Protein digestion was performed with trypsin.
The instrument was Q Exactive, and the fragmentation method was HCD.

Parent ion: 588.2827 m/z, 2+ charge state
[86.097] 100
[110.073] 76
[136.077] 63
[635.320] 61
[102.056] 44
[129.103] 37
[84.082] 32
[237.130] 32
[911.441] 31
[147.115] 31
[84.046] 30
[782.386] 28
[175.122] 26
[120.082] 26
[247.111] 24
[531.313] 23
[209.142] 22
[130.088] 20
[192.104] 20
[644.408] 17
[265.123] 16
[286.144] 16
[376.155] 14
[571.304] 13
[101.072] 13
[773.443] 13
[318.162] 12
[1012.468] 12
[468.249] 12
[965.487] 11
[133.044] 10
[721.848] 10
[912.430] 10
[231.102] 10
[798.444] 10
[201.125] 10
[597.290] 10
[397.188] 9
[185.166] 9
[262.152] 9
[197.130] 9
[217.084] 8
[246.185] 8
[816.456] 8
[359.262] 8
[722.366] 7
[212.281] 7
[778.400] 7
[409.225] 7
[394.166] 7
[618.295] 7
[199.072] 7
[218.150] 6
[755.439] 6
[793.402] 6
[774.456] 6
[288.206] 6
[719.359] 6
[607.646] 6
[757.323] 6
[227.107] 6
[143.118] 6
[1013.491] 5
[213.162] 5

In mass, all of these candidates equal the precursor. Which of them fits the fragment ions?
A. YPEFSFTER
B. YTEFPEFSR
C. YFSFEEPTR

Candidate B, YTEFPEFSR. Matching b and y ions: 2 for A, 10 for B and 2 for C.

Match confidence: near certain, 99%
Fragment ions: 84.046 is immonium E-H2O; 102.056 is immonium E; 120.082 is immonium F; 136.077 is immonium Y; 175.122 is y1; 237.130 is a2; 247.111 is b2-H2O; 262.152 is y2; 265.123 is b2; 318.162 is y5^2+; 376.155 is b3-H2O; 394.166 is b3; 409.225 is y3; 618.295 is y5-NH3; 635.320 is y5; 782.386 is y6; 911.441 is y7; 1012.468 is y8